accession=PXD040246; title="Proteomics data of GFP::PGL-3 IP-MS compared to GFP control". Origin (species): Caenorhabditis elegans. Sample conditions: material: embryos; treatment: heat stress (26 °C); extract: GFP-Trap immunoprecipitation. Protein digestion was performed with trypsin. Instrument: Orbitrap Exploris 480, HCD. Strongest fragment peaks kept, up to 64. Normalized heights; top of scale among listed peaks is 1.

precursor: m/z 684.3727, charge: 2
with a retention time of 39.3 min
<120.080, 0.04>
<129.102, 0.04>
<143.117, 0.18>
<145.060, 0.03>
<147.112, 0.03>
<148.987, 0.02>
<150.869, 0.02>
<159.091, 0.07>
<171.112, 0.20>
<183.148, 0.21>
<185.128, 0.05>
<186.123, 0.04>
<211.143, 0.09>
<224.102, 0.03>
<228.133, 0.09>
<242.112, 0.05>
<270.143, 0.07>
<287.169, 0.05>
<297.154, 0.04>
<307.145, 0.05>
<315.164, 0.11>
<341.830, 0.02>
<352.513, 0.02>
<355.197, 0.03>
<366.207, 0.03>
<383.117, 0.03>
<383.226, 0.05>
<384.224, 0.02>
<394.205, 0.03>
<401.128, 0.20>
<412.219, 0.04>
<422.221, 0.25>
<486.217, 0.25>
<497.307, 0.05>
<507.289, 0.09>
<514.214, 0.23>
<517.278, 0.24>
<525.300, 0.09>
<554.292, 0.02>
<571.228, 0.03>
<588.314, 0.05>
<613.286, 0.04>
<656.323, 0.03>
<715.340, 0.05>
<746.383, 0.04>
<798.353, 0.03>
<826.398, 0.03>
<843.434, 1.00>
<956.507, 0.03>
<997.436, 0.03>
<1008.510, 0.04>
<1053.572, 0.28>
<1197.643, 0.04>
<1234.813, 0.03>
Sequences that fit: {"GLGSPIPGTAPLC(cam)K": "99%"}
Modified residues: carbamidomethylation on C13
Monoisotopic mass: 1366.7279 Da
Precursor mass error: +2.2 ppm
Species: Caenorhabditis elegans
Precursor neutral mass: 1366.731 Da
Peaks accounted for: y1-H2O at 129.102, a2 at 143.117, int GS at 145.060, y1 at 147.112, b2 at 171.112, int PI-CO at 183.148, int PI at 211.143, int GSP-H2O at 224.102, b3 at 228.133, int GSP at 242.112, int TAP at 270.143, a4 at 287.169, b4-H2O at 297.154, y2 at 307.145, b4 at 315.164, int LGSP at 355.197, int TAPL at 383.226, a5 at 384.224, b5-H2O at 394.205, b5 at 412.219, y8 2+ at 422.221, a6 at 497.307, b6-H2O at 507.289, y4 at 517.278, b6 at 525.300, y5 at 588.314, y7 at 746.383, y8 at 843.434, y10 at 1053.572